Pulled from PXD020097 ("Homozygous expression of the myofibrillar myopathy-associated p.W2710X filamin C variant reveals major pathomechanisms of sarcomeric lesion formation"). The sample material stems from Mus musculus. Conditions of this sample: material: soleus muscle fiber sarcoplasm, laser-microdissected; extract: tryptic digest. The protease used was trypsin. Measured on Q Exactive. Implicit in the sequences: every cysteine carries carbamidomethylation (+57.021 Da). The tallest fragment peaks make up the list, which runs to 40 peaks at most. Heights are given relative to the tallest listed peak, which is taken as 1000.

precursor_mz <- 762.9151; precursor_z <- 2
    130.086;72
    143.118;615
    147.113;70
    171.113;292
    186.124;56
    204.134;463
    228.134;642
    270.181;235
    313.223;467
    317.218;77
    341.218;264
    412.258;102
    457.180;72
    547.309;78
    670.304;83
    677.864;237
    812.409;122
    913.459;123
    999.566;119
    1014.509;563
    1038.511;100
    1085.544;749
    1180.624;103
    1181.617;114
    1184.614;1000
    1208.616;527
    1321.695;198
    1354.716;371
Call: AVGIVATTGVSTEIGK + a sodium ion in place of a proton (+21.982 Da) (site open) 90%
Protein match: Sarcoplasmic/endoplasmic reticulum calcium ATPase 1 (Atp2a1, Q8R429)
Position in protein: 219-234
Precursor neutral mass: 1523.816 Da
Fragment annotation:
    130.086;72 "y1-NH3"
    143.118;615 "a2"
    147.113;70 "y1"
    171.113;292 "b2"
    186.124;56 "y2-H2O"
    204.134;463 "y2"
    228.134;642 "b3"
    270.181;235 "internal VGI"
    313.223;467 "a4"
    317.218;77 "y3"
    341.218;264 "b4"
    412.258;102 "?"
    457.180;72 "?"
    547.309;78 "?"
    670.304;83 "?"
    677.864;237 "y14 2+"
    812.409;122 "y8"
    913.459;123 "y9"
    999.566;119 "?"
    1014.509;563 "y10"
    1038.511;100 "?"
    1085.544;749 "y11"
    1180.624;103 "a13"
    1181.617;114 "a13 13C"
    1184.614;1000 "y12"
    1208.616;527 "b13"
    1321.695;198 "b14"
    1354.716;371 "y14"